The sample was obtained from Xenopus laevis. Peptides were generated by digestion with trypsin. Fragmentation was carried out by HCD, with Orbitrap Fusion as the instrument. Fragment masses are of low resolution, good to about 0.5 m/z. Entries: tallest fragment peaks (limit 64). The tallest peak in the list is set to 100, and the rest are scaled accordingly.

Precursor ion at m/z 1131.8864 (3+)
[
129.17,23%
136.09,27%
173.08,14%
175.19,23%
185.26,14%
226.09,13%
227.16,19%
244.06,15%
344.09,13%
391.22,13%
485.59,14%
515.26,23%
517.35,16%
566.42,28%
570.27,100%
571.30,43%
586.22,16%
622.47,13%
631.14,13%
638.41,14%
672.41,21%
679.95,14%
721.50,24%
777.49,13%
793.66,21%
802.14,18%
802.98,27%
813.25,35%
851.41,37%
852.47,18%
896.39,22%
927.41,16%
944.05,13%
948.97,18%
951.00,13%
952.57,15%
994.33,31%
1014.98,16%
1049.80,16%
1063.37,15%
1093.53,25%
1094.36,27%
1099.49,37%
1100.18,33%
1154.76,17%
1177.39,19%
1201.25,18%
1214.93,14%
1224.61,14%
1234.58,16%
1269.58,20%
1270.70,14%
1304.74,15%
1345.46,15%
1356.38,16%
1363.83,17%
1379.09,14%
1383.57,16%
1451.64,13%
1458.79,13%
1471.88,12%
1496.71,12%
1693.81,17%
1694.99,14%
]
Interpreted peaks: 175.19: y1+ +R | 570.27: y5+ | 813.25: y7+ +QD | 1269.58: y11+ | 1496.71: y13+ +NI | 1093.53: y29+++ | 391.22: b7++ | 994.33: b9+ +NV | 566.42: b10++ +H | 679.95: b12++ +IN | 851.41: b15++ +TIE | 1063.37: b19++ | 1234.58: b22++ +DDL | 515.26: b5-H3PO4+ | 586.22: b6-H3PO4+ | 896.39: b9-H3PO4+ | 517.35: b10-H3PO4++ | 1363.83: b25-H3PO4++ | 244.06: a2+ | 1099.49: precursor-H3PO4+++ | 571.30: y5+ iso1 | 1270.70: y11+ iso1
Best candidate: DRSSS[+79.9663]APNVHINTIEPVNIDDLIQDPGLQR
Match confidence: uncertain
Lower-ranked matches: DRSS[+79.9663]SAPNVHINTIEPVNIDDLIQDPGLQR - outside chance; DRS[+79.9663]SSAPNVHINTIEPVNIDDLIQDPGLQR - outside chance
The fragments leave the site open.